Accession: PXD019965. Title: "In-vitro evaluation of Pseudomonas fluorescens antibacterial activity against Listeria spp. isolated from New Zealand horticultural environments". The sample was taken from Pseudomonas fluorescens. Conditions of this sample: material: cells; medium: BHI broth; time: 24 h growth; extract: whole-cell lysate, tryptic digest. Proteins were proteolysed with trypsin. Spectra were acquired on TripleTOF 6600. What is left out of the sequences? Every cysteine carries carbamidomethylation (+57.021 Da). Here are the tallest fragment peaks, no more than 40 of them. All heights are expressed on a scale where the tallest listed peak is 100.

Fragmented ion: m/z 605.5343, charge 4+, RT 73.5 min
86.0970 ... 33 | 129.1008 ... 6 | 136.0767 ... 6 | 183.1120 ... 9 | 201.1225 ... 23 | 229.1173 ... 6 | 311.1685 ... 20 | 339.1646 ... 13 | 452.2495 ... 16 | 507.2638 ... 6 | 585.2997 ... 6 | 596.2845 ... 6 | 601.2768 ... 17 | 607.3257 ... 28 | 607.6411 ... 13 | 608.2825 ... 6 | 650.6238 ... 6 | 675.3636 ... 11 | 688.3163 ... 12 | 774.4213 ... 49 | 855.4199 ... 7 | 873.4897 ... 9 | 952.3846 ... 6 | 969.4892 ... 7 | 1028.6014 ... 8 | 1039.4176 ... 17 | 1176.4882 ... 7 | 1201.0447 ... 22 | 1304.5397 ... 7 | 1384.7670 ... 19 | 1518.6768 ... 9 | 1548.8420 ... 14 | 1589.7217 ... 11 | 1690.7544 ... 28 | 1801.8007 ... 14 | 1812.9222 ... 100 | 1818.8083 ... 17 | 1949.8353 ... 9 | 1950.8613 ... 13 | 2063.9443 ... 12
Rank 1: EVGALMQTATIQHSYMHCWR
Certainty: 99%
Matched intensity: 41%
Bond coverage: 11 of 19
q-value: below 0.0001
Organism: Pseudomonas fluorescens
Peak labels:
86.0970 ... 33 "immonium L/I" | 129.1008 ... 6 "none" | 136.0767 ... 6 "immonium Y" | 183.1120 ... 9 "none" | 201.1225 ... 23 "a2" | 229.1173 ... 6 "b2" | 311.1685 ... 20 "none" | 339.1646 ... 13 "b4-H2O" | 452.2495 ... 16 "b5-H2O" | 507.2638 ... 6 "none" | 585.2997 ... 6 "none" | 596.2845 ... 6 "none" | 601.2768 ... 17 "parent-NH3^4" | 607.3257 ... 28 "none" | 607.6411 ... 13 "none" | 608.2825 ... 6 "none" | 650.6238 ... 6 "y15^3" | 675.3636 ... 11 "none" | 688.3163 ... 12 "y16^3" | 774.4213 ... 49 "none" | 855.4199 ... 7 "none" | 873.4897 ... 9 "none" | 952.3846 ... 6 "y6" | 969.4892 ... 7 "none" | 1028.6014 ... 8 "none" | 1039.4176 ... 17 "y7" | 1176.4882 ... 7 "y8" | 1201.0447 ... 22 "none" | 1304.5397 ... 7 "y9" | 1384.7670 ... 19 "none" | 1518.6768 ... 9 "y11" | 1548.8420 ... 14 "none" | 1589.7217 ... 11 "y12" | 1690.7544 ... 28 "y13" | 1801.8007 ... 14 "y14-NH3" | 1812.9222 ... 100 "none" | 1818.8083 ... 17 "y14" | 1949.8353 ... 9 "y15" | 1950.8613 ... 13 "none" | 2063.9443 ... 12 "none"
Further peaks fit a co-eluting peptide: HAANIPAVVYGGNKPAESVTILAK, 4+, precursor 605.84. Ions: 507.2638 b5; 774.4213 b8; 873.4897 b9; 1028.6014 y10; 1384.7670 y14